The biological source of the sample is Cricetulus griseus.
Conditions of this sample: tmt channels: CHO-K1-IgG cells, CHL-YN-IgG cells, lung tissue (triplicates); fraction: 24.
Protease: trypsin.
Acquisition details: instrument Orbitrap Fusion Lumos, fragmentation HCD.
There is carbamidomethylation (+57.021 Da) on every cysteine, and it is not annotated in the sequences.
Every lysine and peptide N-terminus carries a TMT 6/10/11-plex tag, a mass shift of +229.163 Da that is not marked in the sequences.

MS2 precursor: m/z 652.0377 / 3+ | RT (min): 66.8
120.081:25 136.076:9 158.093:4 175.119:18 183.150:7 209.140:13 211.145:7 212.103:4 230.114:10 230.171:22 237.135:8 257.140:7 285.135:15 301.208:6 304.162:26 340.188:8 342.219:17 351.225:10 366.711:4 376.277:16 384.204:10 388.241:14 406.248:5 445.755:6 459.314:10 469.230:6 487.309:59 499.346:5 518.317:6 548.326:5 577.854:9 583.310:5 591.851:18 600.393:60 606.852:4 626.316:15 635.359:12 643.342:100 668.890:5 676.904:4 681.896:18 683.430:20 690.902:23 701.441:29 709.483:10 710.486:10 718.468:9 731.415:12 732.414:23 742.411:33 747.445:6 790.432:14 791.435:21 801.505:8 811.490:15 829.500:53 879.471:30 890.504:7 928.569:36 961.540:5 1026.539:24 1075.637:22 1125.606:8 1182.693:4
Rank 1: ASVITQVFHVPLEER
Est. probability: 0.99
Other candidates: none found
PTMs: only the fixed ones
Formula: C86[13C]4H145N22[15N]O25
Calculated monoisotopic mass: 1953.0887 Da
Precursor mass error: +1.3 ppm
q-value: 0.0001
Order not shown by the fragments: P11-E13
Marked peaks:
* 120.081 = immonium F
* 158.093 = y1-17
* 175.119 = y1
* 183.150 = int PL-28
* 209.140 = int HV-28
* 211.145 = int PL
* 212.103 = int TQ-18
* 230.114 = int TQ
* 230.171 = cleaved tag
* 237.135 = int HV
* 257.140 = int FH-28
* 285.135 = int FH
* 301.208 = b1
* 304.162 = y2
* 340.188 = int PLE
* 384.204 = int VFH
* 388.241 = b2
* 459.314 = a3
* 469.230 = int PLEE
* 487.309 = b3
* 600.393 = b4
* 606.852 = b9(2+)
* 626.316 = y5-17
* 643.342 = y5
* 683.430 = b5-18
* 701.441 = b5
* 742.411 = y6
* 801.505 = a6
* 811.490 = b6-18
* 829.500 = b6
* 879.471 = y7
* 890.504 = b14(2+)
* 928.569 = b7
* 1026.539 = y8
* 1075.637 = b8
* 1125.606 = y9